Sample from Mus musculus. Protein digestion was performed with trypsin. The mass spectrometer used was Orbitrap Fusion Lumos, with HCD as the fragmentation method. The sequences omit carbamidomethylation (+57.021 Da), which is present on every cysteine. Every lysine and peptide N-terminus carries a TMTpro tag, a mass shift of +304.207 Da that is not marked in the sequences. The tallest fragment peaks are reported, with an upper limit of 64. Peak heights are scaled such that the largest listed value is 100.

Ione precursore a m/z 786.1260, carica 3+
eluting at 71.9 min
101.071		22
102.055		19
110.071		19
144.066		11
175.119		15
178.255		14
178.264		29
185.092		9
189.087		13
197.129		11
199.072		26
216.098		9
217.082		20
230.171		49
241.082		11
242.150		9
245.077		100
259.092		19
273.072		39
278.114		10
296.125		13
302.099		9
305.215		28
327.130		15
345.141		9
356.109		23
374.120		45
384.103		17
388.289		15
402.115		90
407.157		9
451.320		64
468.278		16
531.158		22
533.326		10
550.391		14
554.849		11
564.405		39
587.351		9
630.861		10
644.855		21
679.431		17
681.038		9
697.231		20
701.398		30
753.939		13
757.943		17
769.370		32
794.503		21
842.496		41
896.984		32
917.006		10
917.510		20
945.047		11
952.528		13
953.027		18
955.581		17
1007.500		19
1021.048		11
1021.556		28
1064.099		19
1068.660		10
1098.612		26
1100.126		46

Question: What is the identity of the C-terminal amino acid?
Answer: K (lysine).

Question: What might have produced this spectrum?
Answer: YGEDSKLIYDLK, probability 0.99

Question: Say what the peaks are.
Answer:
y_1 451.320
y_4 842.496
y_2 564.405
b_10^2+ 896.984
b_4 769.370
b_7^2+ 701.398
tag ion 305.215
b_6^2+ 644.855
y_8^2+ 794.503
immonium E 102.055
y_5 955.581
y_3 679.431
b_8^2+ 757.943
b_1 468.278
y_11^2+ 945.047
y_6 1068.660
internal GED 302.099